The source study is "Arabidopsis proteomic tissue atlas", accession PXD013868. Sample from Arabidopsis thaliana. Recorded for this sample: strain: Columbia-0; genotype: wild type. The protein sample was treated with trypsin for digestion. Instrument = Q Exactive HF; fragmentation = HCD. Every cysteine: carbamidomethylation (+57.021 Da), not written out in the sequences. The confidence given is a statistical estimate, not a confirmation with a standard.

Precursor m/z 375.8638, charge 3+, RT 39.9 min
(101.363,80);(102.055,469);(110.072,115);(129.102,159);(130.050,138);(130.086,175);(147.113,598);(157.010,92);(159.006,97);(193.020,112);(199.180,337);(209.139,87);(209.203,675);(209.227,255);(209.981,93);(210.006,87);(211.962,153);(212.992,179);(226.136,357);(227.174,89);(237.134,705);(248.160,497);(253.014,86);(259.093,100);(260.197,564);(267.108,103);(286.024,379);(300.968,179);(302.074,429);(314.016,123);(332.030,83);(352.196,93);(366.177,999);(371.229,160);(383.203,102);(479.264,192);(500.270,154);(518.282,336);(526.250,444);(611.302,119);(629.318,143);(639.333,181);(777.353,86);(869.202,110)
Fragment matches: 147.113 = y1+ | 260.197 = y2+ | 518.282 = y4+ | 237.134 = b2+ | 366.177 = b3+ | 479.264 = b4+ | 129.102 = y1-H2O+ | 130.086 = y1-NH3+ | 371.229 = y3-H2O+ | 500.270 = y4-H2O+ | 629.318 = y5-H2O+ | 209.139 = a2+ | 102.055 = E immonium | 110.072 = H immonium
ID: VHEIEEELK [99%]
Chemical formula: C49H80N12O18; Calculated mass: 1124.5714 Da; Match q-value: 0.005; Neutral mass: 1124.570 Da; Residues whose order the peaks leave open: V1-H2